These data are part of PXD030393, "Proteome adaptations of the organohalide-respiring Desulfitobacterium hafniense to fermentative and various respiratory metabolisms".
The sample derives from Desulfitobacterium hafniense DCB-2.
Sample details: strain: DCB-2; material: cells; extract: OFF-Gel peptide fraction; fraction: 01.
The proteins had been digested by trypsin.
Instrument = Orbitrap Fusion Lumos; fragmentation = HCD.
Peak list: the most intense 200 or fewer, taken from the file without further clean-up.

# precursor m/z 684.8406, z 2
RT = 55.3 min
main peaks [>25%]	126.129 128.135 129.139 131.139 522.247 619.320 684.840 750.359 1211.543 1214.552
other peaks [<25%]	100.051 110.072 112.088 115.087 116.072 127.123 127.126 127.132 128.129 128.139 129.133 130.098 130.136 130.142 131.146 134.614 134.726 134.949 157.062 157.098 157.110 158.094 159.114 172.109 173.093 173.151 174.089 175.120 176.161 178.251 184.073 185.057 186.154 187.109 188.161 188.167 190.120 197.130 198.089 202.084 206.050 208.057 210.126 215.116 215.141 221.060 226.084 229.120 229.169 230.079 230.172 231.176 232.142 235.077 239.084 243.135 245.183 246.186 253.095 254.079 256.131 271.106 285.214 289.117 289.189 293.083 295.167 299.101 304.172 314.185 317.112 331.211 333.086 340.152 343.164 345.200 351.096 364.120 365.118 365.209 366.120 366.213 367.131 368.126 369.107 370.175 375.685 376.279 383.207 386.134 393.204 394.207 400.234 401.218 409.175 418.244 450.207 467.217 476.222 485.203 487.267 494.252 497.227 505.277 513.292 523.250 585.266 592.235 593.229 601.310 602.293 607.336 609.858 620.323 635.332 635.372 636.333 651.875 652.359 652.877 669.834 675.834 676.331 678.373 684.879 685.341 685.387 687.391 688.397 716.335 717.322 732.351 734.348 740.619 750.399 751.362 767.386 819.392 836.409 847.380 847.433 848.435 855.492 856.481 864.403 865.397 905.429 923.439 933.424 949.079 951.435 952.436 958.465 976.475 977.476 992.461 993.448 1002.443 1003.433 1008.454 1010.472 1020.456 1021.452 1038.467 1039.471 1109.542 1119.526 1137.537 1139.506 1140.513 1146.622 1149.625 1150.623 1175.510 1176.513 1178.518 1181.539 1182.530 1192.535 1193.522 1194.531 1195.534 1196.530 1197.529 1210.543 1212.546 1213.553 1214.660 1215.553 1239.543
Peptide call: (tmt)-M(diox)EIDNSSVGR
Probability: 90%
Modifications: a TMT 6/10/11-plex tag on the N-terminus and dioxidation on M1; Elemental formula: C51[13C]4H94N15[15N]O22S; Error: +8.2 ppm; Intensity explained: 73%; Bonds covered: 9 of 9; Source protein: Succinate--CoA ligase (ADP-forming) (Dhaf_3089, B8G051); Taxon: Desulfitobacterium hafniense; Measured neutral mass: 1367.667 Da; Residues the ladder does not order: none
Marked peaks: 175.120 -> y1 | 232.142 -> y2 | 331.211 -> y3 | 418.244 -> y4 | 505.277 -> y5 | 619.320 -> y6 | 734.348 -> y7 | 847.433 -> y8 | 976.475 -> y9 | 393.204 -> b1 | 522.247 -> b2 | 635.332 -> b3 | 750.359 -> b4 | 864.403 -> b5 | 951.435 -> b6 | 1038.467 -> b7 | 1137.537 -> b8 | 157.110 -> y1-H2O | 158.094 -> y1-NH3 | 215.116 -> y2-NH3 | 314.185 -> y3-NH3 | 400.234 -> y4-H2O | 401.218 -> y4-NH3 | 487.267 -> y5-H2O | 601.310 -> y6-H2O | 602.293 -> y6-NH3 | 716.335 -> y7-H2O | 717.322 -> y7-NH3 | 958.465 -> y9-H2O | 732.351 -> b4-H2O | 847.380 -> b5-NH3 | 933.424 -> b6-H2O | 1020.456 -> b7-H2O | 1119.526 -> b8-H2O | 365.209 -> a1 | 494.252 -> a2 | 607.336 -> a3 | 836.409 -> a5 | 923.439 -> a6 | 1010.472 -> a7 | 1109.542 -> a8 | 675.834 -> parent-H2O++ | 684.840 -> parent++ | 157.098 -> int VG | 159.114 -> int SV-CO | 174.089 -> int NS-CO | 184.073 -> int NS-H2O | 187.109 -> int SV | 202.084 -> int NS | 215.141 -> int EI-CO | 229.120 -> int ID | 230.079 -> int DN | 243.135 -> int EI | 271.106 -> int NSS-H2O | 289.117 -> int NSS | 299.101 -> int DNS-H2O | 317.112 -> int DNS | 343.164 -> int IDN | 112.088 -> imm R-NH3 | 230.172 -> intact tag | 126.129 -> tag reporter | 127.123 -> tag reporter | 127.126 -> tag reporter | 127.132 -> tag reporter | 128.129 -> tag reporter | 128.135 -> tag reporter | 128.139 -> tag reporter | 129.133 -> tag reporter | 129.139 -> tag reporter | 130.136 -> tag reporter | 130.142 -> tag reporter | 131.139 -> tag reporter | 131.146 -> tag reporter | 231.176 -> intact tag isotope | 366.213 -> a1 isotope | 394.207 -> b1 isotope | 523.250 -> b2 isotope | 620.323 -> y6 isotope | 636.333 -> b3 isotope | 676.331 -> parent-H2O++ isotope | 685.341 -> parent++ isotope | 751.362 -> b4 isotope | 848.435 -> y8 isotope | 952.436 -> b6 isotope | 977.476 -> y9 isotope | 1021.452 -> b7-H2O isotope | 1039.471 -> b7 isotope